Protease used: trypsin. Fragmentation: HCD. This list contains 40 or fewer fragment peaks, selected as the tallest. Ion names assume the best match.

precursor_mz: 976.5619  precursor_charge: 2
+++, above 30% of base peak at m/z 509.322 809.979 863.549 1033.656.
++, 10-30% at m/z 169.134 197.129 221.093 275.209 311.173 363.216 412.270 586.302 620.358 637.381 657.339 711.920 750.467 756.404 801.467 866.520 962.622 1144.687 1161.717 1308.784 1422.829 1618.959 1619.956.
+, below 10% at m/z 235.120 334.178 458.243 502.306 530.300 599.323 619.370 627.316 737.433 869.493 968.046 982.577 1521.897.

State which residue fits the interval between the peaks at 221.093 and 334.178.
Subtraction gives 113.085, which matches the residue mass of leucine or isoleucine (L/I) (113.084).

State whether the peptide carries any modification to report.
Nope.

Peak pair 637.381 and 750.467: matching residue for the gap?
Difference 113.086, in line with leucine or isoleucine (L/I) (residue mass 113.084).

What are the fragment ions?
m/z 275.21: y2 +KK
m/z 412.27: y3 +H
m/z 509.32: y4 +P
m/z 637.38: y5 +Q
m/z 750.47: y6 +L
m/z 863.55: y7 +L
m/z 962.62: y8 +V
m/z 1033.66: y9 +A
m/z 1161.72: y10 +Q
m/z 1308.78: y11 +F
m/z 1422.83: y12 +N
m/z 711.92: y12 2+
m/z 1521.90: y13 +V
m/z 1618.96: y14 +P
m/z 809.98: y14 2+
m/z 866.52: y15 2+ +L
m/z 221.09: b2 +YG
m/z 334.18: b3 +L
m/z 530.30: b5 +PV
m/z 620.36: y5-NH3
m/z 1144.69: y10-NH3
m/z 801.47: y14-NH3 2+
m/z 627.32: b6-NH3
m/z 502.31: a5
m/z 968.05: prec-NH3 2+
m/z 169.13: internal PV-CO
m/z 197.13: internal PV
m/z 235.12: internal PH
m/z 311.17: internal PVN
m/z 363.22: internal PHK
m/z 458.24: internal PVNF
m/z 586.30: internal PVNFQ
m/z 657.34: internal PVNFQA
m/z 1619.96: y14 M+1

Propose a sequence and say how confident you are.
1. YGLPVNFQAVLLQPHKK, confident, 99%

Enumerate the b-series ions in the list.
b2, b3 and b5.